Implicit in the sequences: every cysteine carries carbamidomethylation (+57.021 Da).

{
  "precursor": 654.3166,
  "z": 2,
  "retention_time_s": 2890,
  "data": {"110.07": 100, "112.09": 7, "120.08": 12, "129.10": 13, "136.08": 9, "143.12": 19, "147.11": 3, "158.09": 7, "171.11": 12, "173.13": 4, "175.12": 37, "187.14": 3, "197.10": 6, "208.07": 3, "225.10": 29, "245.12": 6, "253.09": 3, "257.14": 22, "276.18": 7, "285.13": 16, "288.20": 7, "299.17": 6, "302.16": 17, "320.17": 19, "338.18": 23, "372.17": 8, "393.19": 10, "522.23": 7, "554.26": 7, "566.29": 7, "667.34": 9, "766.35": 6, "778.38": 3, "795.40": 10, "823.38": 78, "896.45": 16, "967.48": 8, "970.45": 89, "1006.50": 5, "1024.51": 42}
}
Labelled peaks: 110.07 = imm(H), 112.09 = imm(R-NH3), 120.08 = imm(F), 143.12 = internal GL-CO, 158.09 = y1-NH3, 171.11 = internal GL, 173.13 = a2, 175.12 = y1, 197.10 = internal SH-CO, 225.10 = internal SH, 245.12 = y2-NH3, 257.14 = internal HF-CO, 285.13 = internal HF, 320.17 = b3-H2O, 338.18 = b3, 372.17 = internal SHF, 393.19 = y3, 522.23 = y4, 554.26 = y9 2+, 766.35 = y6, 823.38 = y7, 970.45 = y8
Suggested sequence: ISHFGLMEMSR (confidence 0.99)
PTMs: none
Chemical formula: C56H90N16O16S2
Matched intensity: 75%
Bonds covered: 7 of 10
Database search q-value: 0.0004

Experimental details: Sample species: Hyphomicrobium sp. MC8b. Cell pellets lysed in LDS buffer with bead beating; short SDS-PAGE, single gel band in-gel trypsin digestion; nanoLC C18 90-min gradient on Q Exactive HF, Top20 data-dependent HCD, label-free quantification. Sample details: strain: MC8b; material: cells; medium: mineral minimal medium; time: exponential phase; genome: PRJEB40967. Proteolysis was carried out with trypsin. Run on Q Exactive HF.